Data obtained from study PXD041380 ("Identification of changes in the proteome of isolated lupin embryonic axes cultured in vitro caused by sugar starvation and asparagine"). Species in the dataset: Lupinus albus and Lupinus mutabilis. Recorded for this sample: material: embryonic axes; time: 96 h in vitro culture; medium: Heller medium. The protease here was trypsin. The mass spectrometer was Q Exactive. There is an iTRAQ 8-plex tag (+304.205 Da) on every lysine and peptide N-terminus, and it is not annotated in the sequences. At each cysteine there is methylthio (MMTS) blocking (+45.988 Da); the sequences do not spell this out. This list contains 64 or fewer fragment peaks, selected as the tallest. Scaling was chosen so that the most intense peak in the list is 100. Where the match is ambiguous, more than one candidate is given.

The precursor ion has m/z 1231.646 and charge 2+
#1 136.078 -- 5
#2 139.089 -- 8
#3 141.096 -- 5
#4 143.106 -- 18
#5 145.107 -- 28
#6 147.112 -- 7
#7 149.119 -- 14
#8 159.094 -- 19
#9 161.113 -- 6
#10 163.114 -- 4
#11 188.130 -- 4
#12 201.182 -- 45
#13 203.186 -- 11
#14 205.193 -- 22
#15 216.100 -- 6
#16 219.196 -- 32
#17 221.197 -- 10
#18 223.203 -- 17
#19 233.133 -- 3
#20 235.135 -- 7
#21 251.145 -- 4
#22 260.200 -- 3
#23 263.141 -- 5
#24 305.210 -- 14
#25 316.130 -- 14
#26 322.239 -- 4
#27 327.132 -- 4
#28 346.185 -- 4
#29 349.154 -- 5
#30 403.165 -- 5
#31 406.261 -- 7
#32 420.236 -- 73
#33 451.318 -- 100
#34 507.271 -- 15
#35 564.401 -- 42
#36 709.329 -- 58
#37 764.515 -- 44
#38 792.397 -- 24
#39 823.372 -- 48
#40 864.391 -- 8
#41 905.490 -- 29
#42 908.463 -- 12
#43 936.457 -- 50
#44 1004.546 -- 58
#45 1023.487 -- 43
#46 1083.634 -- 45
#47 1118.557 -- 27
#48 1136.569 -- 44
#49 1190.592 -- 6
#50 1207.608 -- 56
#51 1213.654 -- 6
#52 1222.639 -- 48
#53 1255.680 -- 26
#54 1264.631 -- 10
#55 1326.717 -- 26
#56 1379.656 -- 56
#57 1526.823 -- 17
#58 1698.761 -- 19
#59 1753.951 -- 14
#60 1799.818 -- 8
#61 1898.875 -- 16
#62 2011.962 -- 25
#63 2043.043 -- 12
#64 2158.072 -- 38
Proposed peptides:
- DSSDNLSLAGDGFDTVIK: almost certain, 99%
Theoretical neutral mass: 2461.2798 Da | Share of listed intensity explained: 66% | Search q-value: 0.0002 | Observed mass: 2461.277 Da | Residues whose order the peaks leave open: S3-D4, G12-D14
Peaks accounted for:
305.210 → whole tag
420.236 → b1
451.318 → y1
507.271 → b2
564.401 → y2
709.329 → b4
764.515 → y4
823.372 → b5
908.463 → a6
936.457 → b6
1023.487 → b7
1083.634 → y7
1118.557 → b8-H2O
1136.569 → b8
1207.608 → b9
1222.639 → p-H2O²⁺
1255.680 → y9
1264.631 → b10
1326.717 → y10
1379.656 → b11
1526.823 → y12
1698.761 → b14
1753.951 → y14
1799.818 → b15
1898.875 → b16
2011.962 → b17
2043.043 → y17